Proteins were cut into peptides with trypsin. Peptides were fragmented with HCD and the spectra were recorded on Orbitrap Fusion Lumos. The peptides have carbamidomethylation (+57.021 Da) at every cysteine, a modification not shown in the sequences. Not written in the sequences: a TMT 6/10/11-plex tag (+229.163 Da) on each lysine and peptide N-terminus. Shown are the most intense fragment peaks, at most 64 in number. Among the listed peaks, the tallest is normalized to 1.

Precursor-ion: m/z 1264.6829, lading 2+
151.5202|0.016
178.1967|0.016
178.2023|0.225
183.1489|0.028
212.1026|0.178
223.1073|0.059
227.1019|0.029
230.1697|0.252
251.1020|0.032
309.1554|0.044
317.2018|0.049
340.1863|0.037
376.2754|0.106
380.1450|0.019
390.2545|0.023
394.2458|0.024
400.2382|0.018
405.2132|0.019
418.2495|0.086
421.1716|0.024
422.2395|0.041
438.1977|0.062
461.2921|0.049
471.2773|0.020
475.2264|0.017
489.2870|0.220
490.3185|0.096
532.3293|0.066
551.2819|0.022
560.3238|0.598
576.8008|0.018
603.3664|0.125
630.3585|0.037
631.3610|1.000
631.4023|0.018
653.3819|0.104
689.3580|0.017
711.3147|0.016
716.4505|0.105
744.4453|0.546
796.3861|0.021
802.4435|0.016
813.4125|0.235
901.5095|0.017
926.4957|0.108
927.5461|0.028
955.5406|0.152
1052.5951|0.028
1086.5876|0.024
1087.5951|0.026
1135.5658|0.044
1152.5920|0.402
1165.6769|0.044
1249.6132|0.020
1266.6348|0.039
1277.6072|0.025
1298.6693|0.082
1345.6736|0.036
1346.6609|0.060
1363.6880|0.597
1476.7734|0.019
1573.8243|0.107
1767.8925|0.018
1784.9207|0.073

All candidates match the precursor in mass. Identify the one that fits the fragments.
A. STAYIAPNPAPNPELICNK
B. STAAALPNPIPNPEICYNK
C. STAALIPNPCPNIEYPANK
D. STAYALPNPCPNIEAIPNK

B
Matching b and y ions: 5 for A, 20 for B, 6 for C and 5 for D.

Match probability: 0.99
Peak labels:
212.1026 → internal PN
227.1019 → internal PE
230.1697 → cleaved tag
309.1554 → internal PNP
317.2018 → b1
340.1863 → internal PEI
376.2754 → y1
390.2545 → a2
400.2382 → b2-H2O
418.2495 → b2
422.2395 → internal LPNP
438.1977 → internal PNPE
461.2921 → a3
471.2773 → b3-H2O
489.2870 → b3
490.3185 → y2
532.3293 → a4
551.2819 → internal PNPEI
560.3238 → b4
603.3664 → a5
631.3610 → b5
653.3819 → y3
711.3147 → internal PNPEIC
716.4505 → a6
744.4453 → b6
796.3861 → y4-NH3
813.4125 → y4
926.4957 → y5
927.5461 → a8
955.5406 → b8
1052.5951 → b9
1135.5658 → y7-NH3
1152.5920 → y7
1165.6769 → b10
1249.6132 → y8-NH3
1266.6348 → y8
1345.6736 → y9-H2O
1346.6609 → y9-NH3
1363.6880 → y9
1476.7734 → y10
1573.8243 → y11
1767.8925 → y13-NH3
1784.9207 → y13